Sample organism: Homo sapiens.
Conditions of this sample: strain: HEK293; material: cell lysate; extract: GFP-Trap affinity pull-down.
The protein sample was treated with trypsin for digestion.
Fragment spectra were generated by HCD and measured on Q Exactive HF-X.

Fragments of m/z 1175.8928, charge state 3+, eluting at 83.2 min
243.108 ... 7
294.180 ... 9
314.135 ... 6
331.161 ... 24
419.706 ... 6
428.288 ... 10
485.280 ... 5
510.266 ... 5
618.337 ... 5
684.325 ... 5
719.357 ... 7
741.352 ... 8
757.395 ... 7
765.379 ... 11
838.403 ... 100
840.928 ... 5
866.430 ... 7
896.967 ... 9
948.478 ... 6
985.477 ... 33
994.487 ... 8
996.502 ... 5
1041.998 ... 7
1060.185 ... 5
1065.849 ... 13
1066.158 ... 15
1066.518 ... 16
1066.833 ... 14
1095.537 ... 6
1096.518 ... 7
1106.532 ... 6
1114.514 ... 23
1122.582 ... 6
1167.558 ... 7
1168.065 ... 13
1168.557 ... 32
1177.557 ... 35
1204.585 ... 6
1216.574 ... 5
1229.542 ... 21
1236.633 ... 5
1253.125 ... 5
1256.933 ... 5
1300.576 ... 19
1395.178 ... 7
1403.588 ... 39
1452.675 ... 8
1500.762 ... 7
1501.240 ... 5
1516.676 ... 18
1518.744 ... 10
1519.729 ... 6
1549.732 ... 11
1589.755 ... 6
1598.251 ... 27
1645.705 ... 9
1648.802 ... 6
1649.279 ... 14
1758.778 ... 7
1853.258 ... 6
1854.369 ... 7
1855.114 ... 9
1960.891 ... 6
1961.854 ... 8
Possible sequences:
1) TQTPPVEENVTQKISDLEICADEFPGSSATYR 0.99
Modified residues: none
Molecular formula: C151H237N39O56S
Calculated monoisotopic mass: 3524.6617 Da
Error: -1.5 ppm
Bond coverage: 16 of 31
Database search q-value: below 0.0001
Protein's organism: Homo sapiens
Order not fixed by the main ion series: T1-Q2, P5-V10, T11-D16, A29-R32
Peaks accounted for: y(8) (838.40); y(13) (1403.59); y(9) (985.48); y(29)(2+) (1598.25); b(3) (331.16); y(10) (1114.51); y(11) (1229.54); y(12) (1300.58); y(14) (1516.68); y(28)(2+) (1549.73); y(15) (1645.71); int(PPV) (294.18); y(7) (741.35); y(10)-H2O (1096.52); y(16) (1758.78); y(8)(2+) (419.71); b(10) (1095.54); y(29)-NH3(2+) (1589.76); b(3)-NH3 (314.14); y(30)(2+) (1648.80); y(6) (684.33); b(18)-H2O(2+) (996.50); y(4) (510.27)